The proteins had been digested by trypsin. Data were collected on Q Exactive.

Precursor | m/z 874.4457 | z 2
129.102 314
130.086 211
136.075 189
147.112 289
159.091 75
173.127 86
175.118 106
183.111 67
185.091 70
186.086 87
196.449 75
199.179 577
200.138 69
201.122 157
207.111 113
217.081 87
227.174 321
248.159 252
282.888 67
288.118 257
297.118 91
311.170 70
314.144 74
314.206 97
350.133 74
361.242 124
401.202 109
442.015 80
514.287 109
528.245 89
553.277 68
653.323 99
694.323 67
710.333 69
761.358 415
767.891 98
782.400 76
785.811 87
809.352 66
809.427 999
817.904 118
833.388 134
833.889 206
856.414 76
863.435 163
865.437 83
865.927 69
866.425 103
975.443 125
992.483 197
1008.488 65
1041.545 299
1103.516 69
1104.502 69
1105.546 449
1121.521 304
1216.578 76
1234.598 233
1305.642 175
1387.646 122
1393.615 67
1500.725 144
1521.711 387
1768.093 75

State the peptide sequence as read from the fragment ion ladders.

The 2+ precursor ion, m/z 874.4457, has neutral mass 1746.877 Da.

With water plus a proton (19.018) as the starting point, the y ladder from the C-terminus reads:
y1 147.112: +128.094 = K
y2 248.159: +101.047 = T
y3 361.242: +113.083 = L/I
y? 863.435: +502.193 = an unread stretch
y? 992.483: +129.048 = E
y? 1121.521: +129.038 = E
y? 1234.598: +113.077 = L/I
y? 1305.642: +71.044 = A
y? 1521.711: +216.069 = a gap (could be D + T, or E + S, in either order)
Delta (MH+ - last y): 226.17 = a gap consistent with L/I + L/I

b series, N-terminal end first, starting from the mass of a proton (1.007):
b2 227.174: +226.167 = a gap consistent with L/I + L/I
b3 314.206: +87.032 = S
b5 514.287: +200.081 = a gap (could be A + E, in either order)
b? 1387.646: +873.359 = an unread stretch
b? 1500.725: +113.079 = L/I
Interval from the last b ion to the full peptide (MH+ less H2O): 229.15 = a gap (could be K + T, in either order)

Joining the ladders at b 314.206 and y 1305.642: 129.04 = E

Putting the steps together: <226.167>SEALEE<502.193>LTK. This is not a full sequence. L is written for L/I.

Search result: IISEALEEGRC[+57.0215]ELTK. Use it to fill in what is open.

Gap 226.167 -> II (226.168)
Gap 502.193 -> GRC[+57.0215]E (502.196)
Calculated mass 1746.882 Da; observed 1746.877 Da.

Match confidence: confident, 99%
Ion assignments: 129.10 [y1-H2O], 130.09 [y1-NH3], 147.11 [y1], 173.13 [internal-IS-CO], 183.11 [internal-IS-H2O], 199.18 [a2], 201.12 [internal-IS], 217.08 [internal-SE], 227.17 [b2], 248.16 [y2], 288.12 [internal-SEA], 314.21 [b3], 361.24 [y3], 401.20 [internal-ISEA], 514.29 [b5], 653.32 [y11^2], 694.32 [b12^2], 761.36 [y13^2], 817.90 [y14^2], 863.44 [y7], 865.44 [p-H2O^2], 865.93 [p-NH3^2], 866.43 [p-NH3^2 13C], 975.44 [y8-NH3], 992.48 [y8], 1103.52 [y9-H2O], 1104.50 [y9-NH3], 1121.52 [y9], 1234.60 [y10], 1305.64 [y11], 1387.65 [b12], 1500.73 [b13], 1521.71 [y13]